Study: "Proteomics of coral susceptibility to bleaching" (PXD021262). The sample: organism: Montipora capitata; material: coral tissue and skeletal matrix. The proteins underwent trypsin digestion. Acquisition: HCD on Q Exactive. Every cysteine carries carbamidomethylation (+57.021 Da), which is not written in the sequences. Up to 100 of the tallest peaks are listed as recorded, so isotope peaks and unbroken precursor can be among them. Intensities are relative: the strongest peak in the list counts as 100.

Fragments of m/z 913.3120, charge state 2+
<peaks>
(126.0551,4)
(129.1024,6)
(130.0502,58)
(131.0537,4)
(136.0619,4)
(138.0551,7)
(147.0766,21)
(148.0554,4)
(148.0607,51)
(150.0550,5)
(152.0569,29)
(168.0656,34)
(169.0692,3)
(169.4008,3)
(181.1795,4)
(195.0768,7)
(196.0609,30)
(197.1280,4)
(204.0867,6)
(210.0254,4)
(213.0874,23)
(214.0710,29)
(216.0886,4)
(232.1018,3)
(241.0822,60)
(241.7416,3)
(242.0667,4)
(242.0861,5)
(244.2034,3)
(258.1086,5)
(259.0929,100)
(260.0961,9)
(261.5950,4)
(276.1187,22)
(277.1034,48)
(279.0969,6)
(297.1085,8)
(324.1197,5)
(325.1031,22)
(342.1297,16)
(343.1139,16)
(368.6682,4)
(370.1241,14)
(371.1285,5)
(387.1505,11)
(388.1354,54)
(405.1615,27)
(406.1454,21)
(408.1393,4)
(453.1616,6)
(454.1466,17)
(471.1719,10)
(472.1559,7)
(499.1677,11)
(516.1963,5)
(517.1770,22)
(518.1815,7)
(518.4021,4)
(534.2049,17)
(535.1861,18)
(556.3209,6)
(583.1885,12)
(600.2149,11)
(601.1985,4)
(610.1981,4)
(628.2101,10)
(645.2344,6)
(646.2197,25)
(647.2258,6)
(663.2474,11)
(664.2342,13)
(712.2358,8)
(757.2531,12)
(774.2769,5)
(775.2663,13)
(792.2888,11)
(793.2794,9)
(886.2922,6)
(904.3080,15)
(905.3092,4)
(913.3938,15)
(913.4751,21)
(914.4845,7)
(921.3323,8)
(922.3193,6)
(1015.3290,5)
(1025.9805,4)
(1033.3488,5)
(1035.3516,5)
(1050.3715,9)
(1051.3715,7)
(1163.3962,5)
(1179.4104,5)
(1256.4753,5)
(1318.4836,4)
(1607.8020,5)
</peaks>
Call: EEEEEEEEEEEEEE (99%)
Calculated mass: 1824.6069 Da | Precursor error: +1.4 ppm | Matched intensity: 49% | Backbone bonds with an ion: 12 of 13 | Cleavage: one end was not made by the enzyme | Stretches of unproven order: none
Assigned peaks: y1-H2O at 130.0502, y1-H2O isotope at 131.0537, y1 at 148.0607, b2-H2O at 241.0822, b2-H2O isotope at 242.0861, b2 at 259.0929, b2 isotope at 260.0961, y2 at 277.1034, b3-H2O at 370.1241, b3-H2O isotope at 371.1285, b3 at 388.1354, y3 at 406.1454, b4-H2O at 499.1677, b4 at 517.1770, b4 isotope at 518.1815, y4 at 535.1861, b5-H2O at 628.2101, b5 at 646.2197, b5 isotope at 647.2258, y5 at 664.2342, b6-H2O at 757.2531, b6 at 775.2663, y6 at 793.2794, b7-H2O at 886.2922, b7 at 904.3080, b7 isotope at 905.3092, y7 at 922.3193, b8-H2O at 1015.3290, b8 at 1033.3488